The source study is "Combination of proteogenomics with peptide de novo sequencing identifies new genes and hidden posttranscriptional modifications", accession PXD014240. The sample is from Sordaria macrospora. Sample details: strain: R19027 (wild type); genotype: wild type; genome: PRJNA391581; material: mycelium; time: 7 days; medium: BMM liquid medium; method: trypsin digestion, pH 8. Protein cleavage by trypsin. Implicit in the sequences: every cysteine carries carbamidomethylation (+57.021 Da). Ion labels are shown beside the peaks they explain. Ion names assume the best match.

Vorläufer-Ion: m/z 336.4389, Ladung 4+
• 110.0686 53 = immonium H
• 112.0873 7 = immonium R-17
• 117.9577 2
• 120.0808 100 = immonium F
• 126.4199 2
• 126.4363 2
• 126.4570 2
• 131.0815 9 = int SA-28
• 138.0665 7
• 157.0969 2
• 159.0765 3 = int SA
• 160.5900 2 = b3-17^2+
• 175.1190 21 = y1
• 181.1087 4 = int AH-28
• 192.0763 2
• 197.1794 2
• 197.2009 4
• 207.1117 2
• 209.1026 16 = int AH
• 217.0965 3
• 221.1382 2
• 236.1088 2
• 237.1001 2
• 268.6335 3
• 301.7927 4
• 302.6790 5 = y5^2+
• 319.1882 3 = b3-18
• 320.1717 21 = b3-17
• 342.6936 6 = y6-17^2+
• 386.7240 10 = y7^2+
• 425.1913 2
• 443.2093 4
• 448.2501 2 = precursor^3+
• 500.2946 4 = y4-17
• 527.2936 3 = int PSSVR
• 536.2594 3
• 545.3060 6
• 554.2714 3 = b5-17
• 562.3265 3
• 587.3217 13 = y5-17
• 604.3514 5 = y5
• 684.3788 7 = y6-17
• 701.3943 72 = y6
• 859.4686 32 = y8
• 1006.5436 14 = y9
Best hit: KAHFSAPSSVRR (firm, 99%)
Modified residues: none
Calculated mass: 1341.7266 Da
Precursor error: -0.1 ppm
Explained intensity: 87%